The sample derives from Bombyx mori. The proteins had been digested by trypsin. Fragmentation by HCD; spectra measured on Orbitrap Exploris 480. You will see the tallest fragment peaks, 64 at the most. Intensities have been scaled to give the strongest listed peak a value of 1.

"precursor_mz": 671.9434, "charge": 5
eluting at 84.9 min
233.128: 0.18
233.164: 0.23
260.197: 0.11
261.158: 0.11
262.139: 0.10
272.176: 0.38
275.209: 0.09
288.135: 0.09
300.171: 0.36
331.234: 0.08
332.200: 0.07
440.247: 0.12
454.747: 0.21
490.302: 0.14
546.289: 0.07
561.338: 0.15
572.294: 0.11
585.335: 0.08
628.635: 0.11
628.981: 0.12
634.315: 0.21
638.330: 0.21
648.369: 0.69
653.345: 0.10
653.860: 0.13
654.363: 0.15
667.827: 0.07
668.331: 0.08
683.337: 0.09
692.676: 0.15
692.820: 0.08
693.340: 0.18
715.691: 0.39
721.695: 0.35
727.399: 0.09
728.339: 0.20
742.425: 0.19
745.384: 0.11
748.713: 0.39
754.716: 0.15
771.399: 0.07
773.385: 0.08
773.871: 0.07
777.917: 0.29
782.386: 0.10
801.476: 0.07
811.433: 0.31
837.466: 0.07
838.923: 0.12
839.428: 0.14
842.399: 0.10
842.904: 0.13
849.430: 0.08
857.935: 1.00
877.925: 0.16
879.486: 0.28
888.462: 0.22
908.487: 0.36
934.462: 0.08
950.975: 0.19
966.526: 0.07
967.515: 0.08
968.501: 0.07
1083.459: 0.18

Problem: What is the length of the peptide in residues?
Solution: 28 amino acid residues.

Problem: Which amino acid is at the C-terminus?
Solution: It is lysine (K).

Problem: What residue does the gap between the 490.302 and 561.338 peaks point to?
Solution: Gap 71.036: alanine (A), residue mass 71.037.

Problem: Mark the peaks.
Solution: 275.209: y2, 490.302: y4, 561.338: y5, 648.369: y6, 811.433: y7, 908.487: y8, 454.747: y8 2+, 742.425: b6, 879.486: b7, 440.247: b7 2+, 546.289: b9 2+, 667.827: b11 2+, 782.386: b13 2+, 838.923: b14 2+, 888.462: b15 2+, 638.330: b16 3+, 692.676: b17 3+, 721.695: b18 3+, 754.716: b19 3+, 773.385: b13-H2O 2+, 773.871: b13-NH3 2+, 668.331: b11 2+ M+1, 839.428: b14 2+ M+1

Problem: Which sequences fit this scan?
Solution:
  FRVEPLHPDQDQTLVHYSVWPYSASQKK: 0.99

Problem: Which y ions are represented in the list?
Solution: y2, y4, y5, y6, y7 and y8.

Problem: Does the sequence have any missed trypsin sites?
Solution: Missed cleavage count: 2; located after R2 and K27.

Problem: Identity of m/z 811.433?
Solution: m/z 811.433 is due to y7, that is, the last 7 residues (YSASQKK), charge 1+.